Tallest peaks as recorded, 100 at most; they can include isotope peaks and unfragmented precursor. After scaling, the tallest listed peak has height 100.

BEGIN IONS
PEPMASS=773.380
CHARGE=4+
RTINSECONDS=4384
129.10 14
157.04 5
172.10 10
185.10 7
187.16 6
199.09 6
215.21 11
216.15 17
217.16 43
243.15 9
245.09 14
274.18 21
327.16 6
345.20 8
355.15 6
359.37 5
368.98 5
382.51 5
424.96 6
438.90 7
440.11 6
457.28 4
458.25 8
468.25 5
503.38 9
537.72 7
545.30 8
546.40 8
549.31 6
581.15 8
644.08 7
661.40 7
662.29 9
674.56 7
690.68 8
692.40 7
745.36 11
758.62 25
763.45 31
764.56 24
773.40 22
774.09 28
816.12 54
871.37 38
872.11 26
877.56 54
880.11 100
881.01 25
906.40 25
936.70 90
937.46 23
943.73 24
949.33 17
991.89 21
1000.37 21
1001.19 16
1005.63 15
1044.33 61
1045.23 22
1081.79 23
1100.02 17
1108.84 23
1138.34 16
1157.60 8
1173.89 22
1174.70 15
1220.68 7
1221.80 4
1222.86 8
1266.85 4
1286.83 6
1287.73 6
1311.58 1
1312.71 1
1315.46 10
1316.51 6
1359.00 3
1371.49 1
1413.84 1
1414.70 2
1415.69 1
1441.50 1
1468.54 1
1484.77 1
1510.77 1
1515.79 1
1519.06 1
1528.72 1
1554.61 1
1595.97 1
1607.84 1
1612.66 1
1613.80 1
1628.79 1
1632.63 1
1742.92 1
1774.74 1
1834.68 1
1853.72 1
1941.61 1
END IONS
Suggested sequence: MLESPSVAIYIKDDSRN[+0.9840]VYYELNDVR
Probability correct: 85%
Close rivals: none of these 15%
Elemental formula: C136H212N34O46S
Matched intensity: 34%
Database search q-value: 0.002
Measured neutral mass: 3089.491 Da
Stretches of unproven order: M1-L2, P5-S6, V7-A8, I11-K12, D13-Y20, E21-L22, N23-D24, V25-R26
Identified fragments:
880.11	y14(2+)
877.56	y22(3+)
816.12	y20(3+)
217.16	a2
943.73	y15(2+) or y24-18(3+)
1081.79	y17(2+)
1173.89	b20(2+) or y19(2+)
274.18	y2
1000.37	y16(2+)
991.89	y16-18(2+) or y16-17(2+)
1138.34	y18(2+)
245.09	b2
745.36	y6
503.38	y4
157.04	y1-18
1359.00	y23(2+)

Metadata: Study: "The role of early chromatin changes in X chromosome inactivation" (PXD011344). Species sampled: Mus musculus. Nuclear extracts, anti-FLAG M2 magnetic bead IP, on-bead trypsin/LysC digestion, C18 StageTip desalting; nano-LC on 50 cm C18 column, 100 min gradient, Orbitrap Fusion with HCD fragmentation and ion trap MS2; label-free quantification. Sample details: strain: TX1072 female embryonic stem cell line or derived clone; material: embryonic stem cell nuclear extract; extract: anti-FLAG immunoprecipitation, on-bead digest. Digestion was done with trypsin. Note that the data were acquired on Orbitrap Fusion with HCD fragmentation. The fragment scans are low resolution (about ±0.5 m/z).